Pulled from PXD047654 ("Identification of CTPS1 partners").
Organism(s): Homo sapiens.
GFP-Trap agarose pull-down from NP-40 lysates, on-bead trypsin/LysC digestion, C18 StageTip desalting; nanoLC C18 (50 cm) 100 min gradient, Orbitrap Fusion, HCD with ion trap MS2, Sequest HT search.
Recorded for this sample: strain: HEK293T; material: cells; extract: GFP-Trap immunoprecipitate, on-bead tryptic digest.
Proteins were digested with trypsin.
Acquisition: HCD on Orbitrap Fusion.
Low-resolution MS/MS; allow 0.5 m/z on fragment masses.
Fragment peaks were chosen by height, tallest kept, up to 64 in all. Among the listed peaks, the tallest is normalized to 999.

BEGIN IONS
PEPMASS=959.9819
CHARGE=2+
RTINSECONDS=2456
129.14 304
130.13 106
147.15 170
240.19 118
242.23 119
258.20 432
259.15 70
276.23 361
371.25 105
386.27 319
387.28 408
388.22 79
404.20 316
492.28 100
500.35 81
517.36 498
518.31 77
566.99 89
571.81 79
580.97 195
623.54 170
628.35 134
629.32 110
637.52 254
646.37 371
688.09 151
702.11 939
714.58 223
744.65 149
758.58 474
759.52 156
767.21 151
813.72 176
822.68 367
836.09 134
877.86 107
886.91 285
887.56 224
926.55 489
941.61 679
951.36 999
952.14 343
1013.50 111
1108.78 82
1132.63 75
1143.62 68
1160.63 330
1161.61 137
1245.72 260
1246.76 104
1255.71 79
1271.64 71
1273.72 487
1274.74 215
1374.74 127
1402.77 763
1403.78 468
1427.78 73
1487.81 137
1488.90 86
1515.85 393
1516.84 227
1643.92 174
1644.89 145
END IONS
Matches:
- FTKDRYDSFIELQEK | very strong
Modified residues: none
Chemical formula: C87H131N21O28
Matched intensity: 81%
Bonds covered: 12 of 14
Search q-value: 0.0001
Neutral mass: 1917.949 Da
Order taken from the database: F1-T2, K3-D4
Ions assigned:
951.36	precursor-H2O++
702.11	b11++
1402.77	b11+
517.36	y4+
926.55	b7+
1273.72	b10+
758.58	b12++
1403.78	b11+ iso1
258.20	y2-H2O+
387.28	y3-NH3+
1515.85	b12+
646.37	y5+
822.68	b13++
276.23	y2+
1160.63	b9+
386.27	y3-H2O+
404.20	y3+
129.14	y1-H2O+
886.91	y14++ or b14++
1245.72	a10+
637.52	b10++
1516.84	b12+ iso1
714.58	y11++
1274.74	b10+ iso1
580.97	b9++
1643.92	b13+
147.15	y1+
759.52	y6+
1644.89	b13+ iso1
1487.81	a12+
1161.61	b9+ iso1
628.35	y5-H2O+ or b10-H2O++
836.09	y13++
1374.74	a11+
1013.50	b8+
492.28	b4+
1108.78	y9+
500.35	y4-NH3+
388.22	y3-NH3+ iso1
571.81	b9-H2O++
1255.71	b10-H2O+
518.31	y4+ iso1
1132.63	a9+
1427.78	y11+
1271.64	y10+
1143.62	b9-NH3+